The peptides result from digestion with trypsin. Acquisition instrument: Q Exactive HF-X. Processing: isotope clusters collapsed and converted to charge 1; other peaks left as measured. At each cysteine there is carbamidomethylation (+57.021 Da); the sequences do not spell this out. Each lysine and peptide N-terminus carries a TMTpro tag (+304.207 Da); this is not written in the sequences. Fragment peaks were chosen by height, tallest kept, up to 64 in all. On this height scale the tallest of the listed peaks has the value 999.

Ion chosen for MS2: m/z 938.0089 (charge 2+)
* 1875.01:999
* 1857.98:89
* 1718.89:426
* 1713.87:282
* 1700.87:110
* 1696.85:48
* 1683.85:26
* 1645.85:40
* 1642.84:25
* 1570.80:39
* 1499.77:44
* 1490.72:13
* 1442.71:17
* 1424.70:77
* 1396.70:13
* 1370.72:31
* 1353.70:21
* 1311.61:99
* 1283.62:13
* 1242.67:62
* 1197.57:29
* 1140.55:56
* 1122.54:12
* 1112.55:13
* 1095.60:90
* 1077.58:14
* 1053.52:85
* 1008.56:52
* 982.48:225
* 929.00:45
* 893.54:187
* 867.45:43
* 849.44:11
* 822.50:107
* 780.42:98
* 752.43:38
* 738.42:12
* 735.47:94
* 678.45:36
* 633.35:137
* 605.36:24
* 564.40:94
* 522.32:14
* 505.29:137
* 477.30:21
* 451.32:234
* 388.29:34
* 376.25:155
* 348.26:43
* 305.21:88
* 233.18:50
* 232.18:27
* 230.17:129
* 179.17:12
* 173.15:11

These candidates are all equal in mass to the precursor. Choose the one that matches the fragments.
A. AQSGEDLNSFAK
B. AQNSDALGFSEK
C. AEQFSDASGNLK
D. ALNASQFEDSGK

C. Matched b and y ions: 4 for A, 4 for B, 22 for C and 4 for D.

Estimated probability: 99%
Peak labels: 451.32 (y1) | 564.40 (y2) | 678.45 (y3) | 735.47 (y4) | 822.50 (y5) | 893.54 (y6) | 1008.56 (y7) | 1095.60 (y8) | 1242.67 (y9) | 1370.72 (y10) | 1499.77 (y11) | 376.25 (b1) | 505.29 (b2) | 633.35 (b3) | 780.42 (b4) | 867.45 (b5) | 982.48 (b6) | 1053.52 (b7) | 1140.55 (b8) | 1197.57 (b9) | 1311.61 (b10) | 1424.70 (b11) | 1077.58 (y8-H2O) | 1353.70 (y10-NH3) | 849.44 (b5-H2O) | 1122.54 (b8-H2O) | 348.26 (a1) | 477.30 (a2) | 605.36 (a3) | 752.43 (a4) | 1112.55 (a8) | 1283.62 (a10) | 1396.70 (a11) | 929.00 (p-H2O 2+) | 1875.01 (p) | 305.21 (tag ion)